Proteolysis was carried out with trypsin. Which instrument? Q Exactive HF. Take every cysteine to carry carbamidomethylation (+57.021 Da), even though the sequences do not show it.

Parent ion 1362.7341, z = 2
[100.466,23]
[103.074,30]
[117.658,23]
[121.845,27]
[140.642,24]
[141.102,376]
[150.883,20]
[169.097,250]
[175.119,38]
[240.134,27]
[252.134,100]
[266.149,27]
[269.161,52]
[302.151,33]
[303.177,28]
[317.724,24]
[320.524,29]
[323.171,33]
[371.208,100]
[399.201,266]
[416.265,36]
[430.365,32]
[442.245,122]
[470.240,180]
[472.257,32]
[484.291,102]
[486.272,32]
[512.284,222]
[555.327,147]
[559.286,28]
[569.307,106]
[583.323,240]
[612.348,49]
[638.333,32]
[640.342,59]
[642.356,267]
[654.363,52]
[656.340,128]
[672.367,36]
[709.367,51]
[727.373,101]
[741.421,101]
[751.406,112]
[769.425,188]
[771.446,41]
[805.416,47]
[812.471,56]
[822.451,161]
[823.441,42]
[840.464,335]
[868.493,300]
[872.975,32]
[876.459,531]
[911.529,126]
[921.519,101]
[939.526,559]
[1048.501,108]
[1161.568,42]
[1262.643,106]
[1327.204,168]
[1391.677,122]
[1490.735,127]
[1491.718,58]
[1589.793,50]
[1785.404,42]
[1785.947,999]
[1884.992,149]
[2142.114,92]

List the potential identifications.
APPGFLGSLVPVVVETLGDAYPELQR
Chance of being right: 99%

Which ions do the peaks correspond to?
141.102: a2
169.097: b2
175.119: y1
252.134: int PPG
266.149: b3
302.151: int PGF
303.177: y2
323.171: b4
399.201: int PPGF
416.265: y3
442.245: a5
470.240: b5
472.257: int PGFLG
512.284: int PPGFL
555.327: a6
559.286: int PGFLGS
569.307: int PPGFLG
583.323: b6
612.348: a7
640.342: b7
642.356: y5
709.367: b8-H2O
727.373: b8
805.416: y6
822.451: b9-H2O
840.464: b9
876.459: y7
911.529: a10
921.519: b10-H2O
939.526: b10
1048.501: y9
1161.568: y10
1262.643: y11
1327.204: y25++
1391.677: y12
1490.735: y13
1589.793: y14
1785.947: y16
1884.992: y17
2142.114: y20

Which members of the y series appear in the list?
y1, y2, y3, y5, y6, y7, y9, y10, y11, y12, y13, y14, y16, y17, y20 and y25.